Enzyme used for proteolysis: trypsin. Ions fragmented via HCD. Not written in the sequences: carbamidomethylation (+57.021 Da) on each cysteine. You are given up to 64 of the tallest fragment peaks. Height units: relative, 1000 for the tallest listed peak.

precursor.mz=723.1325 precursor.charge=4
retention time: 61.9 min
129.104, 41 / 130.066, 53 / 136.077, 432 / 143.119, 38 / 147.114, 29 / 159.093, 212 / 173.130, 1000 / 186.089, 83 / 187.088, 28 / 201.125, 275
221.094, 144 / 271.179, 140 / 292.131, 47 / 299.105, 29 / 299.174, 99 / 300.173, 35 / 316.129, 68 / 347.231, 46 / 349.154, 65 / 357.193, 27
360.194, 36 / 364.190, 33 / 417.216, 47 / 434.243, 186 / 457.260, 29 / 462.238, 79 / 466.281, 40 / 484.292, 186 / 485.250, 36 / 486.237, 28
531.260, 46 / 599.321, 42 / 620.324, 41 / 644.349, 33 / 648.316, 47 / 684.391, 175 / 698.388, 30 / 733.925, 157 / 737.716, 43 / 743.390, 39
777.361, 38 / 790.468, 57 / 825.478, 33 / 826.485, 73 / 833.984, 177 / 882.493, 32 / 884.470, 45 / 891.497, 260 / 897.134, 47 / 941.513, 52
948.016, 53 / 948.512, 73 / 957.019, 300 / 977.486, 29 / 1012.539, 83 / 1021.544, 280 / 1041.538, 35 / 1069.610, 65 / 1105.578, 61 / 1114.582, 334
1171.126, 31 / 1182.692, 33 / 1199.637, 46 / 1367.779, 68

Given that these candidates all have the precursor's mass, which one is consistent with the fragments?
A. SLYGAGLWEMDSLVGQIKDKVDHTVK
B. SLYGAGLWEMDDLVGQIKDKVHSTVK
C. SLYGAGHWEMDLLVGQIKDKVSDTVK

Answer A: SLYGAGLWEMDSLVGQIKDKVDHTVK. Matching b and y ions: 25 for A, 15 for B and 7 for C.

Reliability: high, 99%
Fragment annotation: y1-H2O 129.10 | imm(Y) 136.08 | y1 147.11 | imm(W) 159.09 | a2 173.13 | int GQ 186.09 | b2 201.13 | int YG 221.09 | int YGA 292.13 | int GQI 299.17 | int LW 300.17 | y3 347.23 | int YGAG 349.15 | int GLW 357.19 | b3 364.19 | y4-H2O 466.28 | y4 484.29 | int GLWE 486.24 | b6-H2O 531.26 | y5 599.32 | b7-H2O 644.35 | y12++ 684.39 | y6 698.39 | y13++ 733.93 | y19+++ 743.39 | y14++ 790.47 | y15-NH3++ 825.48 | y7 826.49 | y15++ 833.98 | y16-H2O++ 882.49 | y16++ 891.50 | y24+++ 897.13 | y8 941.51 | y17-H2O++ 948.02 | y17-NH3++ 948.51 | y17++ 957.02 | b9 977.49 | y18-H2O++ 1012.54 | y18++ 1021.54 | y9 1069.61 | y19-H2O++ 1105.58 | y19++ 1114.58 | y20++ 1171.13 | y10 1182.69 | y21++ 1199.64 | y12 1367.78